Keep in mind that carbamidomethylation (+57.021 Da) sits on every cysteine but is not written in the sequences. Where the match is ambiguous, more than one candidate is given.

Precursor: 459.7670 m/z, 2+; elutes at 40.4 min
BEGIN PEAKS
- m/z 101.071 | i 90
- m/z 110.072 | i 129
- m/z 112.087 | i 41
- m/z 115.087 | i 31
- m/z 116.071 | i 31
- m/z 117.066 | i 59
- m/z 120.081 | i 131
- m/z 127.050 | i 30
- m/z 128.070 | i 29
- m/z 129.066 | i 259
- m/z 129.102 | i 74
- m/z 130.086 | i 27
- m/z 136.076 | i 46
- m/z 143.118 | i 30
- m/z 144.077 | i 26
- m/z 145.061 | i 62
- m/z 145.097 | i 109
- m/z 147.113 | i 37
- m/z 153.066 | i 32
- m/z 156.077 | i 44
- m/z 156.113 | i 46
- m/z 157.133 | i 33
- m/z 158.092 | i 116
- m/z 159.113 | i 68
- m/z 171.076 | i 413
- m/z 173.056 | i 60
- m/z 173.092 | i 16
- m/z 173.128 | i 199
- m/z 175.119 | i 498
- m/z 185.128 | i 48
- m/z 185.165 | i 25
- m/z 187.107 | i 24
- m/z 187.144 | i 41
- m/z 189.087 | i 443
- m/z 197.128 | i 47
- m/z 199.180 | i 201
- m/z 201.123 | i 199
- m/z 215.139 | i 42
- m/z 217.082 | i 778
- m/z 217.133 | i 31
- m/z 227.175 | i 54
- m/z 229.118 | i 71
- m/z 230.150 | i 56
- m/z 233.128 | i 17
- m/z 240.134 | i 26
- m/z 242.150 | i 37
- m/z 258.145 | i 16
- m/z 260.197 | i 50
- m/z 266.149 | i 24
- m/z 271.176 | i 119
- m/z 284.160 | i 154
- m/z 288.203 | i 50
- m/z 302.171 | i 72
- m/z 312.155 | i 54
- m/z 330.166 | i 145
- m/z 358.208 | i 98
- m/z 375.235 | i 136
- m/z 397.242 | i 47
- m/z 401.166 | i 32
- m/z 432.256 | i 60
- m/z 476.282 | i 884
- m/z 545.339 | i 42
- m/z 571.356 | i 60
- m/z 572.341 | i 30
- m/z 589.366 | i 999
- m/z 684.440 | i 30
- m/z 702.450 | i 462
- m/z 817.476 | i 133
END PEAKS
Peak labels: 175.12 [y(1)] | 288.20 [y(2)] | 375.24 [y(3)] | 476.28 [y(4)] | 589.37 [y(5)] | 702.45 [y(6)] | 817.48 [y(7)] | 217.08 [b(2)] | 330.17 [b(3)] | 158.09 [y(1)-NH3] | 271.18 [y(2)-NH3] | 358.21 [y(3)-NH3] | 571.36 [y(5)-H2O] | 572.34 [y(5)-NH3] | 684.44 [y(6)-H2O] | 312.16 [b(3)-H2O] | 189.09 [a(2)] | 302.17 [a(3)] | 173.13 [int SI-CO] | 187.14 [int IT-CO] | 197.13 [int IT-H2O] | 199.18 [int II-CO] | 201.12 [int SI] | 215.14 [int IT] | 227.18 [int II] | 229.12 [int DI] | 112.09 [Imm-R-NH3]
Call: TDIITSIR
Match probability: 99%
PTMs: none
Formula: C39H71N11O14
Precursor error: +1.4 ppm
Cleavages seen: 7 of 7
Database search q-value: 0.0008
Taxon: Synechococcus elongatus
Observed mass: 917.519 Da
Order not fixed by the main ion series: none

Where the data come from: The material is from Synechococcus elongatus PCC 7942 = FACHB-805. Digestion enzyme: trypsin. MS instrument: Q Exactive.